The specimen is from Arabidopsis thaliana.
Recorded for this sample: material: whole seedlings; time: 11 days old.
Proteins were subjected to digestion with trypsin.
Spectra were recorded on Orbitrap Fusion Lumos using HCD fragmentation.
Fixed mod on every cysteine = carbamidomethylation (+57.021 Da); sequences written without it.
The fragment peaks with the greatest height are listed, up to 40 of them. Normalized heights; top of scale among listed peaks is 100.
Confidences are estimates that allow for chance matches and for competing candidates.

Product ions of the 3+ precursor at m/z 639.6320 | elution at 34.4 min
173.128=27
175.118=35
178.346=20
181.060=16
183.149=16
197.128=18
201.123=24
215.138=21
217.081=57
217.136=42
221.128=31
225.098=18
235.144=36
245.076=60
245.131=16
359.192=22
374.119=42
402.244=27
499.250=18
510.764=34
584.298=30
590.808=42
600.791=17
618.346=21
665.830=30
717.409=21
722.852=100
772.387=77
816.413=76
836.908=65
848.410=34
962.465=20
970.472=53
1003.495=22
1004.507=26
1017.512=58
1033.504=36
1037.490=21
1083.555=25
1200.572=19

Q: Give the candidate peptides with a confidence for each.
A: DEEVNYFPSRYDQVR
Match confidence: very high, 99%

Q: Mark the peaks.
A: 175.118 y1; 402.244 y3; 510.764 y8++; 584.298 y9++; 665.830 y10++; 722.852 y11++; 772.387 y12++; 836.908 y13++; 245.076 b2; 374.119 b3; 1003.495 y8-NH3; 217.081 a2

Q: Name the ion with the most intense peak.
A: The ion y11++ accounts for m/z 722.852: the last 11 residues (NYFPSRYDQVR), charge 2+.

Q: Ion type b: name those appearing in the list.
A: b2 and b3.

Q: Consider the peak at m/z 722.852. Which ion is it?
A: m/z 722.852 = y11++; the last 11 residues (NYFPSRYDQVR), charge 2+.